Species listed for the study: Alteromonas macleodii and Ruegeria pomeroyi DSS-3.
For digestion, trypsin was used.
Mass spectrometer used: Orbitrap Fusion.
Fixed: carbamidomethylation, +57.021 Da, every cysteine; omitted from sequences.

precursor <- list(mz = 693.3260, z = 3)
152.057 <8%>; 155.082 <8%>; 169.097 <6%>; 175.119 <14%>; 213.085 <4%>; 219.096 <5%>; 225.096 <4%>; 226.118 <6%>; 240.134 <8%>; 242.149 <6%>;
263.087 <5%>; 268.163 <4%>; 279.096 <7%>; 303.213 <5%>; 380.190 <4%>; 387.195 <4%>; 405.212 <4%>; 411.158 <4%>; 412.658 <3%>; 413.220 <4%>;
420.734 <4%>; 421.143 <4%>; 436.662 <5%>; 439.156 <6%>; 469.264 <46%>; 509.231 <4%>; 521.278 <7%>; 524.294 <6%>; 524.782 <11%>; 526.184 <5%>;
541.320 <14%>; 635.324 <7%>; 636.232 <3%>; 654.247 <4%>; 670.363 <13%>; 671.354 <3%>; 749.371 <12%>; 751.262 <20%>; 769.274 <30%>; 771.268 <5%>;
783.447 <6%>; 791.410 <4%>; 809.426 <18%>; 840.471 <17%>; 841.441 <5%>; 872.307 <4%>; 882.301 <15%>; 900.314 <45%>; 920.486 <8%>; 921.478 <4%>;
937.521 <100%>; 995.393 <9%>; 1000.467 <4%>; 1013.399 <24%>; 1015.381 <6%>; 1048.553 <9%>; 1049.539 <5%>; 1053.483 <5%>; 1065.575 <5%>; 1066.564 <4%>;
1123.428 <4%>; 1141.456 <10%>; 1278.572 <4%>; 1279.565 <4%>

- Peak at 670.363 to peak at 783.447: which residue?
  The step is 113.084; leucine or isoleucine (L/I) has residue mass 113.084 and matches it.

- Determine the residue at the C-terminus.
  Lysine, K.

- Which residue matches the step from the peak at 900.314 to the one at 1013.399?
  Delta = 113.085; match: leucine or isoleucine (L/I) (residue mass 113.084).

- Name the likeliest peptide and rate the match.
  EGDHSGADMLQPGLETHRK
P(correct): 0.99
Other possibilities: none in contention

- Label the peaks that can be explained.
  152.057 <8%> ?; 155.082 <8%> PG internal; 169.097 <6%> ?; 175.119 <14%> ?; 213.085 <4%> ?; 219.096 <5%> ?; 225.096 <4%> HS internal; 226.118 <6%> QP internal; 240.134 <8%> ?; 242.149 <6%> LQ internal;
263.087 <5%> ?; 268.163 <4%> PGL internal; 279.096 <7%> ?; 303.213 <5%> y2; 380.190 <4%> ?; 387.195 <4%> ?; 405.212 <4%> ?; 411.158 <4%> ?; 412.658 <3%> ?; 413.220 <4%> ?;
420.734 <4%> y7++; 421.143 <4%> b4-H2O; 436.662 <5%> ?; 439.156 <6%> b4; 469.264 <46%> y8++; 509.231 <4%> ?; 521.278 <7%> ?; 524.294 <6%> y4-NH3; 524.782 <11%> y9-NH3++; 526.184 <5%> b5;
541.320 <14%> y4; 635.324 <7%> ?; 636.232 <3%> b7-H2O; 654.247 <4%> b7; 670.363 <13%> y5; 671.354 <3%> ?; 749.371 <12%> ?; 751.262 <20%> b8-H2O; 769.274 <30%> b8; 771.268 <5%> ?;
783.447 <6%> y6; 791.410 <4%> ?; 809.426 <18%> ?; 840.471 <17%> y7; 841.441 <5%> ?; 872.307 <4%> ?; 882.301 <15%> b9-H2O; 900.314 <45%> b9; 920.486 <8%> y8-NH3; 921.478 <4%> ?;
937.521 <100%> y8; 995.393 <9%> b10-H2O; 1000.467 <4%> ?; 1013.399 <24%> b10; 1015.381 <6%> ?; 1048.553 <9%> y9-NH3; 1049.539 <5%> ?; 1053.483 <5%> ?; 1065.575 <5%> y9; 1066.564 <4%> ?;
1123.428 <4%> ?; 1141.456 <10%> b11; 1278.572 <4%> ?; 1279.565 <4%> ?